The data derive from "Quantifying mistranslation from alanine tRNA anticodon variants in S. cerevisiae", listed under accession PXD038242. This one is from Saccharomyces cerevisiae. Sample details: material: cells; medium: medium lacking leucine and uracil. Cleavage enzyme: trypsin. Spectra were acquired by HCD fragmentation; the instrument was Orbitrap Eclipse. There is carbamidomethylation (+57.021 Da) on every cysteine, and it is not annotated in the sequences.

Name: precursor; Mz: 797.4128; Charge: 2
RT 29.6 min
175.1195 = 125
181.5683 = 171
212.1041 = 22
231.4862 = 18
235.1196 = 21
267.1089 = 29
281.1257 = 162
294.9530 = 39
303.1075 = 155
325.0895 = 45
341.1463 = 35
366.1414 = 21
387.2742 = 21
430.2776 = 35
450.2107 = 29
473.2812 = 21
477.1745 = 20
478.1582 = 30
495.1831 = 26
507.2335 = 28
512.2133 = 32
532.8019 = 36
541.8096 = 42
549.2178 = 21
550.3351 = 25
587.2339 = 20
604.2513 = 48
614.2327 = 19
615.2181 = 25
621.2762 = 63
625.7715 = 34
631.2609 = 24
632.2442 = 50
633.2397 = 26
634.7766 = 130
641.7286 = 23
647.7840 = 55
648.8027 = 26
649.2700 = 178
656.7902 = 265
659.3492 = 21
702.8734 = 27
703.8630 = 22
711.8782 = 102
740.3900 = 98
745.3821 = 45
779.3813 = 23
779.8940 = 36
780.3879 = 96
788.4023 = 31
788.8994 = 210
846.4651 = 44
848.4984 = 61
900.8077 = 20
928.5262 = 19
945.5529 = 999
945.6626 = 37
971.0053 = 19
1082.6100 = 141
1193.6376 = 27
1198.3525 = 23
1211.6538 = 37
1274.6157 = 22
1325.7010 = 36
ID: NGPNEHPGAK(ac)YVIR - confident
Calculated monoisotopic mass: 1592.8059 Da
Precursor error: +3.2 ppm
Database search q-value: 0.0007
Protein: DNA-directed RNA polymerase II subunit RPB1 (RPO21, P04050)
Location: 394-407
Protein's organism: Saccharomyces cerevisiae
Stretches of unproven order: G8-K10, V12-I13
Assigned peaks: y1 at 175.1195, internal PN at 212.1041, internal HP at 235.1196, internal EH at 267.1089, internal PNE at 341.1463, b4-NH3 at 366.1414, y3 at 387.2742, y8^2 at 473.2812, b5-NH3 at 495.1831, b5 at 512.2133, y9^2 at 541.8096, y4 at 550.3351, a6 at 621.2762, b6-H2O at 631.2609, b6-NH3 at 632.2442, b6 at 649.2700, y12-H2O^2 at 702.8734, y12^2 at 711.8782, y13^2 at 740.3900, prec-H2O^2 at 788.4023, prec-NH3^2 at 788.8994, y7 at 848.4984, y8-NH3 at 928.5262, y8 at 945.5529, y9 at 1082.6100, y10-H2O at 1193.6376, y10 at 1211.6538, y11 at 1325.7010